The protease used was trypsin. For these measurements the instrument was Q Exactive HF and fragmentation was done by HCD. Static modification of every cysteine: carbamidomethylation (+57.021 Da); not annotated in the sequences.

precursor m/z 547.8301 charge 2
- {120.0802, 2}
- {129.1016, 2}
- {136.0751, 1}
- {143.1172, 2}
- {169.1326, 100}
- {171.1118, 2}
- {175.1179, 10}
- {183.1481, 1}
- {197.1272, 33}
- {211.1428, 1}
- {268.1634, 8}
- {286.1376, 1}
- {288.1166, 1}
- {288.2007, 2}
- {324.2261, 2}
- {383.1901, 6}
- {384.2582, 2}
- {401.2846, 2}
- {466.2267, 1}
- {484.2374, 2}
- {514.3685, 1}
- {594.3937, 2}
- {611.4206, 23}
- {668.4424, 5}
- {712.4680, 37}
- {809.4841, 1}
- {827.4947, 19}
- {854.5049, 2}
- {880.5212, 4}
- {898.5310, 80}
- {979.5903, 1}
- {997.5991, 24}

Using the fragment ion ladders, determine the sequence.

The precursor has m/z 547.8301 and charge 2+, which gives a neutral mass of 1093.646 Da.

y fragments, read from the C-terminus, starting with one water and one proton (19.018):
y1 175.1179: +156.1001 = R
y2 288.2007: +113.0828 = L/I
y3 401.2846: +113.0839 = L/I
y4 514.3685: +113.0839 = L/I
y5 611.4206: +97.0521 = P
y6 712.4680: +101.0474 = T
y7 827.4947: +115.0267 = D
y8 898.5310: +71.0363 = A
y9 997.5991: +99.0681 = V
Mass difference, last y ion to MH+: 97.05 = P

For the b series, read from the N-terminus and start from a proton (1.007):
b2 197.1272: +196.1199 = a gap, perhaps P + V
b3 268.1634: +71.0362 = A
b4 383.1901: +115.0267 = D
b5 484.2374: +101.0473 = T

The peptide in the match is PVADTPILIR, at 1093.650 Da by calculation. The masses do not tell L from I, so that choice is not read from the ladders.

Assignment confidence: 99%
Identified fragments:
| m/z | ion |
|---|---|
| 175.1179 | y1+ |
| 288.2007 | y2+ |
| 401.2846 | y3+ |
| 514.3685 | y4+ |
| 611.4206 | y5+ |
| 712.4680 | y6+ |
| 827.4947 | y7+ |
| 898.5310 | y8+ |
| 997.5991 | y9+ |
| 197.1272 | b2+ |
| 268.1634 | b3+ |
| 383.1901 | b4+ |
| 484.2374 | b5+ |
| 384.2582 | y3-NH3+ |
| 594.3937 | y5-NH3+ |
| 809.4841 | y7-H2O+ |
| 880.5212 | y8-H2O+ |
| 979.5903 | y9-H2O+ |
| 466.2267 | b5-H2O+ |
| 169.1326 | a2+ |
| 143.1172 | int(VA-CO) |
| 171.1118 | int(VA) |
| 183.1481 | int(PI-CO) |
| 211.1428 | int(PI) |
| 286.1376 | int(VAD) |
| 288.1166 | int(ADT) |
| 324.2261 | int(PIL) |